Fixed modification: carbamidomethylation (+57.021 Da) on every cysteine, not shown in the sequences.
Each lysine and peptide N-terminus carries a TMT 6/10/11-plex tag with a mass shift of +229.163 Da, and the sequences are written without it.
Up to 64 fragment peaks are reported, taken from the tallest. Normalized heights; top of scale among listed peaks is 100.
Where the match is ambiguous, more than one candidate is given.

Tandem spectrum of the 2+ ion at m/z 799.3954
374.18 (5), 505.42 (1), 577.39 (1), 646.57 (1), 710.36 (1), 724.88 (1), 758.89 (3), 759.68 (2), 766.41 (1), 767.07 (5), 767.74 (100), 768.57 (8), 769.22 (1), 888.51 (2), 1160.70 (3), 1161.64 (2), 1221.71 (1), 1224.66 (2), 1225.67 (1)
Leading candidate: M(ox)GFELSQADAQR
Confidence: probable
Modifications: oxidation on M1 | Monoisotopic mass: 1596.7769 Da | From protein: EF-hand domain-containing protein (PECAL_1P29220, A0A8J2WUT0) | Measured neutral mass: 1596.776 Da | Stretches of unproven order: M1-E4, L5-D9, A10-R12
Fragment annotation: y3 = 374.18, b4 = 710.36, b9 = 1224.66, b9 M+1 = 1225.67

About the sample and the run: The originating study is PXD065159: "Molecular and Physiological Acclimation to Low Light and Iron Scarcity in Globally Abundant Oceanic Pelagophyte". The sample derives from Pelagomonas calceolata. Experimental condition: strain: CCMP1756; material: cells; medium: Aquil synthetic seawater; mixed conditions: iron replete, deplete and resupply at high and low light, day and night, plus pooled reference; fraction: 4. Enzyme used for proteolysis: trypsin. The fragmentation method was CID, and the measurements were made on LTQ Orbitrap Velos. Low-resolution MS/MS; allow 0.5 m/z on fragment masses.